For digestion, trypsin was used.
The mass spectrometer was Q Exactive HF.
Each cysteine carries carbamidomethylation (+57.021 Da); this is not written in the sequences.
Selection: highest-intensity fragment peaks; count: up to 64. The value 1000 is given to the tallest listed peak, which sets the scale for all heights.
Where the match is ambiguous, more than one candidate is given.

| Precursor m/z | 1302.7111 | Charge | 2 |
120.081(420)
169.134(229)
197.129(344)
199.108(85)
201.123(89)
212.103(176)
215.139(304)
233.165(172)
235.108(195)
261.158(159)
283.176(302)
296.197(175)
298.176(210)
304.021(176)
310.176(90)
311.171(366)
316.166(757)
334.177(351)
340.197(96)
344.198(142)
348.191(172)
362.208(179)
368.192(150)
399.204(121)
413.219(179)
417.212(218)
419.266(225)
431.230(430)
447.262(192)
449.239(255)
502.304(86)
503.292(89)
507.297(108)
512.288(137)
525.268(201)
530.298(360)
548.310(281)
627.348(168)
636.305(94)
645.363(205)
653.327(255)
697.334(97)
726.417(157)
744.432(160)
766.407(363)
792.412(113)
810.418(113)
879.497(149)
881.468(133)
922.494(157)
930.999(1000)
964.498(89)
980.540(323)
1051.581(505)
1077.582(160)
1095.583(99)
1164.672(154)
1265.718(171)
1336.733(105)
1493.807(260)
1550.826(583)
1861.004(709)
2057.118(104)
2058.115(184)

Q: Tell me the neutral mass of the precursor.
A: Using (m/z − 1.00728) × 2, the mass is 2603.408 Da.

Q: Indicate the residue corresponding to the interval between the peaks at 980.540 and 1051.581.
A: The two peaks differ by 71.041; this matches alanine (A), residue mass 71.037.

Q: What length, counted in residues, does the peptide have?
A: Peptide length = 25 residues.

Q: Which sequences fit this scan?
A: VSFITPVPGGVGPMTIATLLQNTYK
Posterior probability: 0.99

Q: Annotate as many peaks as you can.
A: 310.176 (y2), 525.268 (y4), 653.327 (y5), 766.407 (y6), 879.497 (y7), 980.540 (y8), 1051.581 (y9), 1164.672 (y10), 1265.718 (y11), 1493.807 (y13), 1550.826 (y14), 1861.004 (y18), 930.999 (y18^2), 2057.118 (y20), 334.177 (b3), 447.262 (b4), 548.310 (b5), 645.363 (b6), 744.432 (b7), 636.305 (y5-NH3), 922.494 (y18-NH3^2), 316.166 (b3-H2O), 530.298 (b5-H2O), 627.348 (b6-H2O), 726.417 (b7-H2O), 419.266 (a4), 169.134 (internal PV-CO), 197.129 (internal PV), 199.108 (internal TP), 212.103 (internal PGG), 215.139 (internal IT), 233.165 (internal FI-CO), 235.108 (internal SF), 261.158 (internal FI), 298.176 (internal TPV), 311.171 (internal VPGG), 344.198 (internal FIT-H2O), 348.191 (internal SFI), 362.208 (internal FIT), 368.192 (internal PGGVG), 449.239 (internal SFIT), 507.297 (internal PVPGGV), 120.081 (F immonium), 2058.115 (y20 iso1)

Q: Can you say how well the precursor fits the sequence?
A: The error is +1.7 ppm, given a calculated m/z of 1302.7089.

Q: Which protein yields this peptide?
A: Bifunctional protein FolD (folD, A0AAI8MN36), residues 250 to 274.

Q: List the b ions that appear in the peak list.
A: b3, b4, b5, b6 and b7.